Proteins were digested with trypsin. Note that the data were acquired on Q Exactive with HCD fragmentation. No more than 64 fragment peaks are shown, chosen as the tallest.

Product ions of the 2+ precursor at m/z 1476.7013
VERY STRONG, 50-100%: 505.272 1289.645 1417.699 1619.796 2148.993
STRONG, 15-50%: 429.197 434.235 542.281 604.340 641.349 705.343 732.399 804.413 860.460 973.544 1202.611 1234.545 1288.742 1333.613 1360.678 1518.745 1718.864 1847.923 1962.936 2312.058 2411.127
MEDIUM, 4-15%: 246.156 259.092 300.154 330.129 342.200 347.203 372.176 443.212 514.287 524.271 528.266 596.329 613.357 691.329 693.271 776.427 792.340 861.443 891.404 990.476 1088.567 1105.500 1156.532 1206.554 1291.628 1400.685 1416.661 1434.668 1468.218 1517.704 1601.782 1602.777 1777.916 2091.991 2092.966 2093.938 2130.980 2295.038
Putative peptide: VAEEIVYGEDEVTTGASNDLQQVASTAR - 99%
Modifications: none
Molecular formula: C123H198N34O50
Precursor mass error: -3.9 ppm
Share of listed intensity explained: 88%
Measured neutral mass: 2951.388 Da
Fragment ions: y2 = 246.156; int EE = 259.092; b3 = 300.154; int AEE = 330.129; int EIV = 342.200; y3 = 347.203; int EEI = 372.176; b4 = 429.197; y4 = 434.235; int AEEI = 443.212; y5 = 505.272; a5 = 514.287; b5-H2O = 524.271; b5 = 542.281; y6 = 604.340; a6 = 613.357; b6 = 641.349; y7 = 732.399; b7 = 804.413; y8 = 860.460; y9 = 973.544; b9 = 990.476; y10 = 1088.567; b10 = 1105.500; y22²⁺ = 1156.532; y11 = 1202.611; a11 = 1206.554; b11 = 1234.545; y12 = 1289.645; b12 = 1333.613; y13 = 1360.678; y14-NH3 = 1400.685; b13-H2O = 1416.661; y14 = 1417.699; b13 = 1434.668; b14-H2O = 1517.704; y15 = 1518.745; y16-H2O = 1601.782; y16-NH3 = 1602.777; y16 = 1619.796; y17 = 1718.864; y19 = 1962.936; y20 = 2091.991; b20 = 2092.966; y21-H2O = 2130.980; y21 = 2148.993; y22-NH3 = 2295.038; y22 = 2312.058; y23 = 2411.127